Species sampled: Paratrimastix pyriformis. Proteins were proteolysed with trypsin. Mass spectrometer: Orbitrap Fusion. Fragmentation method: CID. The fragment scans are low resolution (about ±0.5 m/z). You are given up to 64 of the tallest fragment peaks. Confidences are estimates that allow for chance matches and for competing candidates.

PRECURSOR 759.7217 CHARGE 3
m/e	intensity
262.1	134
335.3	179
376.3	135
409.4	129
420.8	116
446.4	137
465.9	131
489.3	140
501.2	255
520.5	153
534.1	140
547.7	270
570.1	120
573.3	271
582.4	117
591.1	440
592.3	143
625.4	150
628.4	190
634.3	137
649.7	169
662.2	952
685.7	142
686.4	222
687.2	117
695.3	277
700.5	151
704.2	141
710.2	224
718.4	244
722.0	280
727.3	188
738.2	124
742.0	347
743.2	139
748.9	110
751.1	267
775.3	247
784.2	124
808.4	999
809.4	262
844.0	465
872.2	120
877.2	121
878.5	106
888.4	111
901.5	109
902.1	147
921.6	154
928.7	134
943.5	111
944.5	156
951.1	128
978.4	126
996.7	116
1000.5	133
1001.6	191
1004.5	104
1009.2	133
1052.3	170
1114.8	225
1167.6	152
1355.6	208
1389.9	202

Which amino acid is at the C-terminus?
Arginine (R).

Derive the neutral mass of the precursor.
Subtract 1.00728 from the m/z and multiply the result by 3: 2276.143 Da.

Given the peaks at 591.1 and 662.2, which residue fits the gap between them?
The residue matching the gap of 71.1 is alanine (A), residue mass 71.0.

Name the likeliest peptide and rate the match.
(+229.16)-TEILEEGLC(+57.02)DLLADVDSR (confidence 99%)

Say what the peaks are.
m/z 262.1: y2
m/z 582.4: y10++
m/z 591.1: y5
m/z 592.3: y5 isotope
m/z 662.2: y6
m/z 686.4: b4
m/z 695.3: b10++
m/z 775.3: y7
m/z 808.4: b12++
m/z 844.0: b13++
m/z 888.4: y8
m/z 901.5: b14++
m/z 944.5: b6
m/z 951.1: b15++
m/z 1001.6: b7
m/z 1052.3: b17++
m/z 1114.8: b8

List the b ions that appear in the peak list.
b4, b6, b7, b8, b10, b12, b13, b14, b15 and b17.

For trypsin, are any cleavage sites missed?
No site was missed.

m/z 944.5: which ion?
m/z 944.5 is labelled b6, which refers to the first 6 residues (TEILEE), charge 1+.